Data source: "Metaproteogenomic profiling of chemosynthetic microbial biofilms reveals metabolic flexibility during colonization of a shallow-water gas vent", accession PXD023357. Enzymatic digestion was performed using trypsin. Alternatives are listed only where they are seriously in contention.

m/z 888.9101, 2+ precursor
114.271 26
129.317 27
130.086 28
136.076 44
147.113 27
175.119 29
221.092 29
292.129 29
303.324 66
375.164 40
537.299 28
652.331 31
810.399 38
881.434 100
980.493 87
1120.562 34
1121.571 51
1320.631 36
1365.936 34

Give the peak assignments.
130.09 y1-NH3, 136.08 Y immonium, 147.11 y1, 221.09 b2, 292.13 b3, 375.16 b4-H2O, 537.30 y4, 652.33 y5, 810.40 y7, 881.43 y8, 1120.56 y11-CH4SO

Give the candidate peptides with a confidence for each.
YGATAEGM[+15.9949]VASADYNIK
Match confidence: 0.99
Also possible: none found

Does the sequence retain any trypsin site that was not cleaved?
Missed sites: 0.

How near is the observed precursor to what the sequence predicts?
theoretical_mz=888.9091; error=+1.1 ppm.